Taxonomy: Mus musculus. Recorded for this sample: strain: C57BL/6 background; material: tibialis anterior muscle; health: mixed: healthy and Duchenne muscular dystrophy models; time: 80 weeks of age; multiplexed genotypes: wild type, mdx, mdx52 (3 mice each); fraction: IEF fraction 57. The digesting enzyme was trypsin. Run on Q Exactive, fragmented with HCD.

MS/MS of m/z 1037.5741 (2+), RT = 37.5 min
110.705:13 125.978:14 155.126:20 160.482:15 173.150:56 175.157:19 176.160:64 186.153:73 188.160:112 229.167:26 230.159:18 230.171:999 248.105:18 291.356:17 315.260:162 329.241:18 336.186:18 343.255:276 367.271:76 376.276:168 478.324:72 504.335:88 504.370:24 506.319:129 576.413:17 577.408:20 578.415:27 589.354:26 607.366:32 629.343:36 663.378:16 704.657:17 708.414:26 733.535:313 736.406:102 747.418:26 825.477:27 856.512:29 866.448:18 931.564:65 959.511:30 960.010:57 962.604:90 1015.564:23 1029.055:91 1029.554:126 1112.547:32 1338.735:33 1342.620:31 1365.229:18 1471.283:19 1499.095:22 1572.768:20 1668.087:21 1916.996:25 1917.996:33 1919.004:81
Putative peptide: (tmt)-LYTEAW(kyn)DNDK(tmt)K(tmt), probability 0.85
Mods: a TMT 6/10/11-plex tag on the N-terminus, oxidation to kynurenine on W6, a TMT 6/10/11-plex tag on K10 and a TMT 6/10/11-plex tag on K11 | Calculated mass: 2073.1351 Da | Mass error: -0.7 ppm | Matched intensity: 67% | Cleavages seen: 7 of 10 | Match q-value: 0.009 | Taxon: Mus musculus | Precursor neutral mass: 2073.134 Da | Residues whose order the peaks leave open: A5-D7, N8-D9
Assigned peaks:
m/z 376.276: y1
m/z 733.535: y2
m/z 962.604: y4
m/z 1338.735: y7
m/z 866.448: y10 2+
m/z 343.255: b1
m/z 506.319: b2
m/z 607.366: b3
m/z 736.406: b4
m/z 1112.547: b7
m/z 589.354: b3-H2O
m/z 315.260: a1
m/z 478.324: a2
m/z 708.414: a4
m/z 1029.055: parent-NH3 2+
m/z 230.171: tag ion
m/z 1029.554: parent-NH3 2+ M+1